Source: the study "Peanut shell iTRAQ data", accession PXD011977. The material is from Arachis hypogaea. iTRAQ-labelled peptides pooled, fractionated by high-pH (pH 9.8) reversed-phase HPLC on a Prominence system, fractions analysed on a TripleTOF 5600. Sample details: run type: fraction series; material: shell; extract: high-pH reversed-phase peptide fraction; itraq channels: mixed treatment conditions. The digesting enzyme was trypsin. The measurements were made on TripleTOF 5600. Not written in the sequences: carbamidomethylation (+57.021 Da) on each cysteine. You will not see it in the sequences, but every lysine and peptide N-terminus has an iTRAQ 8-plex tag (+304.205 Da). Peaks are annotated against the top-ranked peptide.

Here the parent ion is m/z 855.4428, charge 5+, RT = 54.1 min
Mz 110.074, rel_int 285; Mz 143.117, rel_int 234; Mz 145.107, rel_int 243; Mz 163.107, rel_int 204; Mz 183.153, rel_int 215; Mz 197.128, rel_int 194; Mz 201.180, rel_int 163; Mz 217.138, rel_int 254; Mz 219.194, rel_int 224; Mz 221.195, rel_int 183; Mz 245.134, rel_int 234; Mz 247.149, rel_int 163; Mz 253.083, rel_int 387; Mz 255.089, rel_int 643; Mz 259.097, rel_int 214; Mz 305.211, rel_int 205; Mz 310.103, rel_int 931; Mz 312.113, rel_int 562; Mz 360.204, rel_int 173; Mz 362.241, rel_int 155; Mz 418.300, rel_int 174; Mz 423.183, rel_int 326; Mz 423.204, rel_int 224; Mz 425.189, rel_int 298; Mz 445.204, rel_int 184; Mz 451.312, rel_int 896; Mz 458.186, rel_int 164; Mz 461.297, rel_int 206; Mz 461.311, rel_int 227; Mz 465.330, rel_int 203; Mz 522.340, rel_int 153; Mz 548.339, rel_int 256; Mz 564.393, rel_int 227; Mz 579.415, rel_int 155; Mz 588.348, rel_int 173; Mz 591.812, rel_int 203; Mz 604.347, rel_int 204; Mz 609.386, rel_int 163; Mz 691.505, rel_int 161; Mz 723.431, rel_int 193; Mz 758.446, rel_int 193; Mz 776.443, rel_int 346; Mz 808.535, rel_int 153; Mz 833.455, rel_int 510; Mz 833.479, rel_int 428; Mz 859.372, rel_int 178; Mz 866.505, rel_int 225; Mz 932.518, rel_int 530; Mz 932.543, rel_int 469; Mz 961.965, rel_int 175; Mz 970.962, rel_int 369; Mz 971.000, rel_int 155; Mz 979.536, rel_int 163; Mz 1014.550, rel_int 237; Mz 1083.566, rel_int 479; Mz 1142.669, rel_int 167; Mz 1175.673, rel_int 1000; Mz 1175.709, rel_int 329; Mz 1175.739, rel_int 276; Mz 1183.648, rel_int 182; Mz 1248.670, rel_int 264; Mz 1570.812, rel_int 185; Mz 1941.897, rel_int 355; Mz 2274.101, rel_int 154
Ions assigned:
110.074	immonium H
360.204	y3
362.241	b1
461.297	b2
548.339	b3
723.431	y6
758.446	b5-H2O
776.443	b5
833.455	b6
932.543	b7
961.965	y17-NH3^2
1014.550	y8
1142.669	b9
1248.670	y10
1570.812	y13
Interpretation: GVSIDGVPLPFEAGEIDFGEPGTNGQHSFYQLIHQGR 90%
Formula: C185[13C]7H286N51[15N]O59 | Calculated mass: 4272.1183 Da | Error: +13.9 ppm | Matched intensity: 21% | Stretches of unproven order: I4-D5, P8-L9, P10-N24, G25-H27, S28-F29, Y30-Q31, L32-H34, Q35-R37